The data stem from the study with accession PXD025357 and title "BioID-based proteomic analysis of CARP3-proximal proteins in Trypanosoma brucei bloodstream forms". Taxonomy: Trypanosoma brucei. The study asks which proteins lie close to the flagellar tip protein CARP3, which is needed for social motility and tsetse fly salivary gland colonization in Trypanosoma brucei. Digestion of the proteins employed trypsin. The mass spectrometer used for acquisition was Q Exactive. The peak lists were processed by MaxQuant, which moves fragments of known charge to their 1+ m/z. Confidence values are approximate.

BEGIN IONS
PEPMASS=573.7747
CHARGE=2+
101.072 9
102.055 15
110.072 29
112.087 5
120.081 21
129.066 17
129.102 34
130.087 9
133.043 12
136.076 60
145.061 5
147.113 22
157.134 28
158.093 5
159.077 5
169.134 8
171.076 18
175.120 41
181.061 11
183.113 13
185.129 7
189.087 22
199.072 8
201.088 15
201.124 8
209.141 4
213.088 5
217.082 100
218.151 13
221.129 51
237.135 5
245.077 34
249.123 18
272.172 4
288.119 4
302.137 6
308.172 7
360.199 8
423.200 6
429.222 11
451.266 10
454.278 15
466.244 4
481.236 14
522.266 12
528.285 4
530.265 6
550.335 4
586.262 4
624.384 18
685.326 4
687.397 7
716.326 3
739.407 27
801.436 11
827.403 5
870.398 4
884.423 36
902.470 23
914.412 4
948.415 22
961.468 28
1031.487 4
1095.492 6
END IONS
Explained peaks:
ion	m/z
E immonium	102.06
H immonium	110.07
y1-H2O	129.10
y1-NH3	130.09
Y immonium	136.08
y1	147.11
y2-NH3	201.12
a2	217.08
y2	218.15
b2	245.08
internal AVH	308.17
internal DAVH	423.20
y4	454.28
y6	624.38
y7	739.41
y8	902.47
Call: DEYDAVHVAK [99%]
Theoretical neutral mass: 1145.5353 Da | Bonds covered: 6 of 9 | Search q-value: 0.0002 | Source protein: 2,3-bisphosphoglycerate-independent phosphoglycerate mutase (PGAM, Q38AH1) | Location: 30-39 | Taxon: Trypanosoma brucei